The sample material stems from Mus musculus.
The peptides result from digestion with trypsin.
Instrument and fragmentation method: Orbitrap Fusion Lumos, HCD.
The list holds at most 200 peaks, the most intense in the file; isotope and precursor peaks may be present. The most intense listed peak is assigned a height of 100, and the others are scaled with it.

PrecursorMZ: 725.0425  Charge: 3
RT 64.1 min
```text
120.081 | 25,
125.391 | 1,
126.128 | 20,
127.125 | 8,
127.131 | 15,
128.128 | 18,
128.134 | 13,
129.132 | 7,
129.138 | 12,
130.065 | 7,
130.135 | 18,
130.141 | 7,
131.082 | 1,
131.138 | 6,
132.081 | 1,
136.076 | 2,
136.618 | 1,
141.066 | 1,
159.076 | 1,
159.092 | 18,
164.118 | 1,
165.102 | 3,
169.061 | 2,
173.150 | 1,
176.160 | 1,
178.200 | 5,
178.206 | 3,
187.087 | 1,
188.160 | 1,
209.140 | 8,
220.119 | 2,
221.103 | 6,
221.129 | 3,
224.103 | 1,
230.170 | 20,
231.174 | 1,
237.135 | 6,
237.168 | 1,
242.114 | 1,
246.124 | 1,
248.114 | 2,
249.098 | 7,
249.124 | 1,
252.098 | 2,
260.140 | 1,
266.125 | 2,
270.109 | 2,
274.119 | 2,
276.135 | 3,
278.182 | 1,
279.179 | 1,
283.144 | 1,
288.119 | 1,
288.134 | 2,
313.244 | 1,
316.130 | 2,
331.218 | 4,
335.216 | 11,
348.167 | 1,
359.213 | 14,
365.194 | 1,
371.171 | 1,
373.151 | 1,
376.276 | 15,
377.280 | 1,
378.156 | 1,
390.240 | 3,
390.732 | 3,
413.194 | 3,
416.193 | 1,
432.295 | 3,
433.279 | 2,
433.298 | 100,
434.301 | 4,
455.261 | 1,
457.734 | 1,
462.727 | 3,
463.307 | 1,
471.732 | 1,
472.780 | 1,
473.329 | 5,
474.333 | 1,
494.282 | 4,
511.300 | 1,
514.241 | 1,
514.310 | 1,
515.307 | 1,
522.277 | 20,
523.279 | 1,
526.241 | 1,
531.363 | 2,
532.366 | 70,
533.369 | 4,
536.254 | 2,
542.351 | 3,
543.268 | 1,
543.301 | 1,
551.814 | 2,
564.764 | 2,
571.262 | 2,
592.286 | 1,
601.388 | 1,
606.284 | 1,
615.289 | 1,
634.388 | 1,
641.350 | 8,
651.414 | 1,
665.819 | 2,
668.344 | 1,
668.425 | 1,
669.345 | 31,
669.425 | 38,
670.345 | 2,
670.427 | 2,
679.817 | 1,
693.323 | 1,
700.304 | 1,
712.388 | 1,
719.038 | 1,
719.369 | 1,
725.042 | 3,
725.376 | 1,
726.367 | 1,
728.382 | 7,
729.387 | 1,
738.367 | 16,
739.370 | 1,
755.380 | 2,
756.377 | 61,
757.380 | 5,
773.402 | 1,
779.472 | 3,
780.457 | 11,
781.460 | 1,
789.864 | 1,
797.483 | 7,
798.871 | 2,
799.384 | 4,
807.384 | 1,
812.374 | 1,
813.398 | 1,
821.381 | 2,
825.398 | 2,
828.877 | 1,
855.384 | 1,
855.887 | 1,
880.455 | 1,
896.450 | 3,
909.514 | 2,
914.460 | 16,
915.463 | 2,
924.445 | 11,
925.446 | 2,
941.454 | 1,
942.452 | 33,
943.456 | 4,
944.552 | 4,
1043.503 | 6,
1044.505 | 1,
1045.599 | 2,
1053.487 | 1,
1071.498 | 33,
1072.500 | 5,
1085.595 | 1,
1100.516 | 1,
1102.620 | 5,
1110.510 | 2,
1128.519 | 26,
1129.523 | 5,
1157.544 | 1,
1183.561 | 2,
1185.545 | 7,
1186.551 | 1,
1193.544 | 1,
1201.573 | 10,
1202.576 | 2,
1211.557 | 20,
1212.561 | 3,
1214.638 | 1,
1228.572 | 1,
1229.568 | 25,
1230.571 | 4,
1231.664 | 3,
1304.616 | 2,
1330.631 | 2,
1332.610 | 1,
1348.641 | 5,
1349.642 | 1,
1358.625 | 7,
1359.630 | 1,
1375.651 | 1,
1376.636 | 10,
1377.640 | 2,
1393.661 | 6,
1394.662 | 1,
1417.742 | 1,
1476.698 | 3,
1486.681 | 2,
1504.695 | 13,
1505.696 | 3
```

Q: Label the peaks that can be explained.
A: y1 at 376.28 | y2 at 433.30 | y3 at 532.37 | y4 at 669.43 | y4++ at 335.22 | y5 at 797.48 | y6 at 944.55 | y6++ at 472.78 | y7 at 1045.60 | y8 at 1102.62 | y8++ at 551.81 | y9 at 1231.66 | y10 at 1417.74 | b1 at 359.21 | b2 at 522.28 | b3 at 669.35 | b4 at 756.38 | b5 at 942.45 | b6 at 1071.50 | b7 at 1128.52 | b8 at 1229.57 | b9 at 1376.64 | b10 at 1504.70 | b11++ at 821.38 | y4-H2O at 651.41 | y5-NH3 at 780.46 | y5-NH3++ at 390.73 | y8-NH3 at 1085.60 | y8-NH3++ at 543.30 | y9-NH3 at 1214.64 | b4-H2O at 738.37 | b5-H2O at 924.45 | b6-H2O at 1053.49 | b7-H2O at 1110.51 | b8-H2O at 1211.56 | b9-H2O at 1358.63 | b10-H2O at 1486.68 | b11-H2O++ at 812.37 | a1 at 331.22 | a2 at 494.28 | a3 at 641.35 | a4 at 728.38 | a5 at 914.46 | a6 at 1043.50 | a8 at 1201.57 | a9 at 1348.64 | a10 at 1476.70 | prec-H2O+++ at 719.04 | prec+++ at 725.04 | int(GT-CO) at 131.08 | int(GT-H2O) at 141.07 | int(GT) at 159.08 | int(HV-CO) at 209.14 | int(TF-CO) at 221.13 | int(HV) at 237.14 | int(SW-CO) at 246.12 | int(TF) at 249.12 | int(QH) at 266.13 | int(EGT-H2O) at 270.11 | int(SW) at 274.12 | int(FQ) at 276.14 | int(EGT) at 288.12 | int(WE-CO) at 288.13 | int(WE) at 316.13 | int(QHV) at 365.19 | int(WEG) at 373.15 | int(FQH) at 413.19 | int(TFQH) at 514.24 | Imm-F at 120.08 | Imm-Y at 136.08 | Imm-W at 159.09 | cleaved tag at 230.17 | tag reporter at 126.13 | tag reporter at 127.13 | tag reporter at 127.13 | tag reporter at 128.13 | tag reporter at 128.13 | tag reporter at 129.13 | tag reporter at 129.14 | tag reporter at 130.14 | tag reporter at 130.14 | tag reporter at 131.14 | cleaved tag isotope at 231.17 | y1 isotope at 377.28 | y2 isotope at 434.30 | b2 isotope at 523.28 | y3 isotope at 533.37 | b3 isotope at 670.35 | y4 isotope at 670.43 | prec-H2O+++ isotope at 719.37 | prec+++ isotope at 725.38 | a4 isotope at 729.39 | b4-H2O isotope at 739.37 | b4 isotope at 757.38 | y5-NH3 isotope at 781.46 | a5 isotope at 915.46 | b5-H2O isotope at 925.45 | b5 isotope at 943.46 | a6 isotope at 1044.51 | b6 isotope at 1072.50 | b7 isotope at 1129.52 | a8 isotope at 1202.58 | b8-H2O isotope at 1212.56 | b8 isotope at 1230.57 | a9 isotope at 1349.64 | b9-H2O isotope at 1359.63 | b9 isotope at 1377.64 | b10 isotope at 1505.70

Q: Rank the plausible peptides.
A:
* [TMT6plex]-EYFSWEGTFQHVGK[TMT6plex]	0.99